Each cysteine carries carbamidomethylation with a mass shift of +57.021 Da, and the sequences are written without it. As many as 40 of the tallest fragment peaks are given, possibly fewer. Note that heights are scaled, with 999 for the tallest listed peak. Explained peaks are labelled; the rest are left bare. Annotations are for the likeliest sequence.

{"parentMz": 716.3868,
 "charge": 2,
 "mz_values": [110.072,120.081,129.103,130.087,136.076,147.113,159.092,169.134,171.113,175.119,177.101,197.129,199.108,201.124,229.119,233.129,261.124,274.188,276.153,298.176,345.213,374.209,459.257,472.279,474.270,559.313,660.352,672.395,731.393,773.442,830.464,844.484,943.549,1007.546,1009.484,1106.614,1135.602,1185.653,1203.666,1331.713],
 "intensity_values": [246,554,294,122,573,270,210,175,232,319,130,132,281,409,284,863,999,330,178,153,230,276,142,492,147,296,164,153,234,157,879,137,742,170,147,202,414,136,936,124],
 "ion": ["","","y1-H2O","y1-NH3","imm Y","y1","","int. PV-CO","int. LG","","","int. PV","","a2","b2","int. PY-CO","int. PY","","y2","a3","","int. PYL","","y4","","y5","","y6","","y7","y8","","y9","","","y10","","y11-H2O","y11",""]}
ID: VEPYLGTLSPVEK
P(correct): 99%
Modified residues: none
Formula: C66H106N14O21
Mass error: -4.6 ppm
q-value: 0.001
Observed mass: 1430.759 Da
Residues whose order the peaks leave open: V1-E2, P10-V11

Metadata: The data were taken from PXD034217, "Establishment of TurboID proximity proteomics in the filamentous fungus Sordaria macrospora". The sample is from Sordaria macrospora. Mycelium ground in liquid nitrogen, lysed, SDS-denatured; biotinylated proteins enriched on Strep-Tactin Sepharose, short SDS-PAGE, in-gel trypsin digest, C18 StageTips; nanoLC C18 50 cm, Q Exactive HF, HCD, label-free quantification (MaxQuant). Conditions of this sample: material: mycelium; medium: Sordaria Westergaard's medium with 50 nM biotin and 40 mg/L arginine; time: 4 days growth; treatment: biotin boost 10 µM, 30 min; extract: biotin affinity purification (Strep-Tactin). Protease used: trypsin. Instrument: Q Exactive HF. Charge deconvolution was applied to those fragments whose charge was readable.